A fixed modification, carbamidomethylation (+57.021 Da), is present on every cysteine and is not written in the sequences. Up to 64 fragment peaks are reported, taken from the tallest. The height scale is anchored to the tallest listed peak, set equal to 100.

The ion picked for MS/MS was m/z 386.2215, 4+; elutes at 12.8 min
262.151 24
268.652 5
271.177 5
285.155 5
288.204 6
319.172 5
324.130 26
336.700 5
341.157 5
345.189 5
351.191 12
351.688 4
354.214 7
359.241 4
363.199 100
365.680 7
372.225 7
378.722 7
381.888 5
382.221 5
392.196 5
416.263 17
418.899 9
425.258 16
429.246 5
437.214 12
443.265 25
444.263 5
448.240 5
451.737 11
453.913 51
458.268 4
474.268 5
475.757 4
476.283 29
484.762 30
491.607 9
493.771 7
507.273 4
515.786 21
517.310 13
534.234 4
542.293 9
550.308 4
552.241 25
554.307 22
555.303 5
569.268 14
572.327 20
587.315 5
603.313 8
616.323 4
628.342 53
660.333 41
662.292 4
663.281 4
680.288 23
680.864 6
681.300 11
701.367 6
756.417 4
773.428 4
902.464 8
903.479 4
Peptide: KAATALETKPDGLAR [secure]
Elemental formula: C66H116N20O22 | Theoretical neutral mass: 1540.8573 Da | Error: -0.3 ppm | Explained intensity: 21% | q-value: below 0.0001 | Protein match: Uncharacterized protein (MXAN_4180, Q1D4R8) | Residues: 232-246 | Protein's organism: Myxococcus xanthus | Observed mass: 1540.857 Da
Peaks accounted for: 271.177 b3, 354.214 b4-H2O, 359.241 y3, 372.225 b4, 378.722 y7^2, 416.263 y4, 429.246 y8^2, 443.265 b5, 484.762 y9-H2O^2, 493.771 y9^2, 550.308 y10^2, 628.342 y6
Looks chimeric with: GHEIDQLTSR, charge 3, m/z 385.86; its peaks: 262.151 y2, 324.130 b3, 363.199 y3, 437.214 b4, 476.283 y4, 552.241 b5

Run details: Origin (species): Myxococcus xanthus DK 1622. Sample details: strain: DK1622 background; material: cells. The proteins were cleaved with trypsin. Acquisition details: instrument Orbitrap Exploris 480, fragmentation HCD.